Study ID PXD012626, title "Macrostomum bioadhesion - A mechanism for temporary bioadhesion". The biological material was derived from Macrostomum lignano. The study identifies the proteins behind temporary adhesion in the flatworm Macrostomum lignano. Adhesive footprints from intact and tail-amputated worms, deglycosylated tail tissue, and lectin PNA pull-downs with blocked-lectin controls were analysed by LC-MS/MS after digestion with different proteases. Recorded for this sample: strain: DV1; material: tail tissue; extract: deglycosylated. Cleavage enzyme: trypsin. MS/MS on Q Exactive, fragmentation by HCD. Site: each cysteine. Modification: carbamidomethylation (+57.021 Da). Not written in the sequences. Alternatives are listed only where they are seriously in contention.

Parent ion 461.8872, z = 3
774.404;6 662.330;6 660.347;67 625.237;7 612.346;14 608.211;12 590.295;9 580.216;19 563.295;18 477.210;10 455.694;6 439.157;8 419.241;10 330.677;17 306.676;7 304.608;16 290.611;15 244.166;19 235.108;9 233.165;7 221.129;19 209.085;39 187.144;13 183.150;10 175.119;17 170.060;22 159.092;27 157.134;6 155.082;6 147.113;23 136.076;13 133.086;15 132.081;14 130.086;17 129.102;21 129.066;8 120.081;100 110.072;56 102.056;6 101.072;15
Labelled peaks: {"175.119": "y1", "419.241": "y3", "563.295": "y5", "660.347": "y6", "330.677": "y6 2+", "625.237": "b5", "155.082": "PG internal", "439.157": "GDEH internal", "102.056": "imm. E", "110.072": "imm. H", "120.081": "imm. F", "159.092": "imm. W"}
Proposed peptide: WGDEHVPGSPFR (90%)
Mods: none; Formula: C63H86N18O18; Calculated monoisotopic mass: 1382.6367 Da; Precursor mass error: +2.2 ppm; Intensity explained: 47%; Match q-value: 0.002; Precursor neutral mass: 1382.640 Da; Residues the ladder does not order: W1-H5, G8-S9, P10-F11